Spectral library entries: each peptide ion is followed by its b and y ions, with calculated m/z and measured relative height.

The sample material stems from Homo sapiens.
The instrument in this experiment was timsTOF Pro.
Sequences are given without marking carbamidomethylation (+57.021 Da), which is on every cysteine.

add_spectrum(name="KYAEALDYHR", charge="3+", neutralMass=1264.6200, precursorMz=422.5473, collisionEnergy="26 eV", moz=np.array([282.145, 312.178, 363.203, 387.698, 475.241, 487.738, 492.245, 546.261, 563.282, 569.270, 590.268, 676.366, 703.352, 774.389, 791.393, 903.432, 974.469]), rel_int=np.array([38, 87, 27, 29, 59, 53, 44, 23, 19, 12, 100, 12, 14, 44, 18, 37, 45]), annotation=["b5++", "y2", "b3", "y6++", "y3", "y8++", "b4", "b9++", "b5", "y9++", "y4", "b6", "y5", "y6", "b7", "y7", "y8"])

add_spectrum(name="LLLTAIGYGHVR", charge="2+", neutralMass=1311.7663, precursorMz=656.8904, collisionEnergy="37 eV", moz=np.array([227.175, 441.307, 468.268, 512.344, 625.428, 631.331, 688.353, 801.437, 872.474, 973.521, 1086.605, 1199.690]), rel_int=np.array([47, 18, 18, 12, 14, 20, 100, 44, 45, 46, 21, 12]), annotation=["b2", "b4", "y4", "b5", "b6", "y5", "y6", "y7", "y8", "y9", "y10", "y11"])

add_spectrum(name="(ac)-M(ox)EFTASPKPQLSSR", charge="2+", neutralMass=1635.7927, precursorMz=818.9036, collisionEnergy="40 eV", moz=np.array([190.053, 262.151, 319.096, 349.183, 462.267, 466.164, 567.212, 638.249, 687.378, 725.281, 815.473, 912.526, 999.558, 1070.595, 1171.643]), rel_int=np.array([61, 39, 83, 65, 54, 95, 72, 41, 100, 63, 50, 89, 43, 40, 21]), annotation=["b1", "y2", "b2", "y3", "y4", "b3", "b4", "b5", "y6", "b6", "y7", "y8", "y9", "y10", "y11"])

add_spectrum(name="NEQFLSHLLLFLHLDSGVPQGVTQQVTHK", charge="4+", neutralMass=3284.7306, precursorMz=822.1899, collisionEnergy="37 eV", moz=np.array([519.220, 611.831, 740.405, 841.453, 856.395, 910.988, 969.479, 972.518, 983.015, 997.543, 1032.549, 1222.654]), rel_int=np.array([51, 63, 80, 51, 41, 64, 59, 100, 29, 64, 91, 44]), annotation=["b4", "y11++", "y6", "y7", "b7", "b15++", "b8", "y18++", "b17++", "y9", "b18++", "y11"])

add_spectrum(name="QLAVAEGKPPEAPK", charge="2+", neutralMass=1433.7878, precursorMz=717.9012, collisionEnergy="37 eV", moz=np.array([242.150, 244.166, 313.187, 315.203, 412.255, 444.245, 483.293, 541.298, 612.335, 638.351, 669.357, 766.446, 797.452, 823.467, 952.510, 1023.547, 1122.615, 1191.637, 1193.652]), rel_int=np.array([18, 56, 52, 25, 21, 13, 9, 24, 11, 100, 13, 47, 18, 40, 16, 13, 7, 3, 27]), annotation=["b2", "y2", "b3", "y3", "b4", "y4", "b5", "y5", "b6", "y6", "b7", "y7", "b8", "y8", "y9", "y10", "y11", "b12", "y12"])

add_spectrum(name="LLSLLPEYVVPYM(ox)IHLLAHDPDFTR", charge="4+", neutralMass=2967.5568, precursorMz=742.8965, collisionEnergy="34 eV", moz=np.array([227.175, 314.207, 423.235, 427.292, 540.376, 635.315, 661.336, 717.878, 750.342, 887.401, 921.454, 929.534, 958.438, 970.988, 1028.603, 1102.054, 1166.575, 1184.606, 1215.102, 1271.644, 1321.665]), rel_int=np.array([84, 59, 67, 75, 100, 44, 71, 69, 73, 50, 69, 22, 9, 56, 37, 48, 95, 42, 45, 21, 44]), annotation=["b2", "b3", "y3", "b4", "b5", "y5", "y11++", "y12++", "y6", "y7", "y15++", "b8", "y8", "y16++", "b9", "y18++", "y19++", "y10", "y20++", "y21++", "y11"])

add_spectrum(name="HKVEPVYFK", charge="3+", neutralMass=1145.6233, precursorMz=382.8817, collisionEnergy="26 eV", moz=np.array([266.161, 294.181, 296.166, 365.230, 457.245, 494.272, 556.313, 591.325, 653.366, 690.393]), rel_int=np.array([69, 100, 50, 46, 92, 64, 44, 47, 20, 26]), annotation=["b2", "y2", "b5++", "b3", "y3", "b4", "y4", "b5", "y5", "b6"])

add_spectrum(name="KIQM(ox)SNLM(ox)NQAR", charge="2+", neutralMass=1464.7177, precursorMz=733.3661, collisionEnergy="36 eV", moz=np.array([370.245, 517.280, 604.312, 635.293, 718.355, 748.377, 862.420, 949.452, 978.475, 1224.546]), rel_int=np.array([74, 100, 79, 59, 55, 73, 38, 85, 15, 58]), annotation=["b3", "b4", "b5", "y5", "b6", "y6", "y7", "y8", "b8", "y10"])

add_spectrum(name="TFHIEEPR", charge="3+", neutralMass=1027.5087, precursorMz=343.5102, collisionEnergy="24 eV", moz=np.array([272.172, 390.704, 401.214, 530.257, 628.309, 643.341]), rel_int=np.array([78, 100, 12, 59, 27, 92]), annotation=["y2", "y6++", "y3", "y4", "b5", "y5"])

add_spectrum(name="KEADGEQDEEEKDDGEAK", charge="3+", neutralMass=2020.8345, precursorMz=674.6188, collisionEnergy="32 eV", moz=np.array([218.150, 258.145, 329.182, 404.214, 444.209, 446.206, 510.728, 519.241, 575.249, 630.273, 630.747, 632.762, 634.268, 694.794, 696.792, 758.332, 762.363, 789.824, 809.821, 838.332, 847.337, 873.358, 882.856, 891.405, 902.853, 938.372, 947.377, 1002.401, 1020.448, 1131.444, 1260.486, 1264.518]), rel_int=np.array([22, 71, 27, 42, 33, 40, 38, 34, 58, 34, 65, 43, 32, 59, 51, 43, 55, 32, 89, 48, 7, 39, 100, 48, 43, 30, 54, 18, 19, 34, 15, 33]), annotation=["y2", "b2", "b3", "y4", "b4", "y8++", "y9++", "y5", "y10++", "b6", "b11++", "y11++", "y6", "b12++", "y12++", "b7", "y7", "y14++", "b14++", "b15++", "y15++", "b8", "y16++", "y8", "b16++", "b17++", "y17++", "b9", "y9", "b10", "b11", "y11"])